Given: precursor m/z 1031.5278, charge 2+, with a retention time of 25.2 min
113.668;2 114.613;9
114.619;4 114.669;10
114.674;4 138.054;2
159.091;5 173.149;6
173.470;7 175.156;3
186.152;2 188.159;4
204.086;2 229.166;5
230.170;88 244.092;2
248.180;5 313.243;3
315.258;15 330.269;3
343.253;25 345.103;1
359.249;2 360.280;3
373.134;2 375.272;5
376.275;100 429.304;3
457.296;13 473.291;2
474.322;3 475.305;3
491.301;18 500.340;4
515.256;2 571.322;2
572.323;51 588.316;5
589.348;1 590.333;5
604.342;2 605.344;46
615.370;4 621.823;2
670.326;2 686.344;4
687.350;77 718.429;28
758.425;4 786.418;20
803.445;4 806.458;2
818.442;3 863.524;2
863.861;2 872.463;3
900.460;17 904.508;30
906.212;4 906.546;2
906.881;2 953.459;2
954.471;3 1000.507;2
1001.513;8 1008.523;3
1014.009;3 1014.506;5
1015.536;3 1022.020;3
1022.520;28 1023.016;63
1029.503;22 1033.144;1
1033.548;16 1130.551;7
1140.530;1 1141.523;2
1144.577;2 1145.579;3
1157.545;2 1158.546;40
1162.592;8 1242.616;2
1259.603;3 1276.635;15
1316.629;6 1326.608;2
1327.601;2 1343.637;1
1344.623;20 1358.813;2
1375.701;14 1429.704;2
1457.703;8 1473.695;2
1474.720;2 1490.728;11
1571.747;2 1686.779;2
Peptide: [TMT6plex]-LNDDVNEEWINDK[TMT6plex]
Est. probability: 0.99
Modifications: a TMT 6/10/11-plex tag on the N-terminus and a TMT 6/10/11-plex tag on K13 | Elemental formula: C84[13C]8H142N20[15N]2O31 | Explained intensity: 84% | Bond coverage: 12 of 12 | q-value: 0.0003 | Protein match: NADH-ubiquinone oxidoreductase 78 kDa subunit, mitochondrial (CTHT_0005960, G0RYA1) | Protein's organism: Chaetomium thermophilum | Measured neutral mass: 2061.041 Da | Order taken from the database: none
Fragment matches: 159.091 W immonium, 230.170 intact tag, 244.092 internal-NE, 315.258 a1, 343.253 b1, 345.103 internal-NDD, 359.249 y1-NH3, 373.134 internal-NEE, 376.275 y1, 429.304 a2, 457.296 b2, 473.291 y2-H2O, 491.301 y2, 572.323 b3, 588.316 y3-NH3, 605.344 y3, 670.326 b4-NH3, 687.350 b4, 718.429 y4, 758.425 a5, 786.418 b5, 872.463 a6, 900.460 b6, 904.508 y5, 1001.513 a7, 1015.536 y6-H2O, 1022.520 p-H2O^2+, 1023.016 p-NH3^2+, 1029.503 b7, 1033.548 y6, 1130.551 a8, 1140.530 b8-H2O, 1141.523 b8-NH3, 1144.577 y7-H2O, 1145.579 y7-H2O iso1, 1158.546 b8, 1162.592 y7, 1259.603 y8-NH3, 1276.635 y8, 1316.629 a9, 1326.608 b9-H2O, 1327.601 b9-NH3, 1344.623 b9, 1375.701 y9, 1429.704 a10, 1457.703 b10, 1473.695 y10-NH3, 1490.728 y10, 1571.747 b11, 1686.779 b12

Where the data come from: Sampled organism(s): Thermochaetoides thermophila. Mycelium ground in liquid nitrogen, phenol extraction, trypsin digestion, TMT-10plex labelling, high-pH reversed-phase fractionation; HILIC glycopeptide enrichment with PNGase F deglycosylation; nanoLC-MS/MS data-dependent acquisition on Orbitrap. Conditions of this sample: strain: CGMCC 3.17990; material: mycelium; medium: CCM medium; time: 3 days growth; temperature: 30, 50 and 55 °C mixed in one TMT set; fraction: 1. Digested with trypsin. Mass spectrometer: Q Exactive Plus. Fragmentation method: HCD.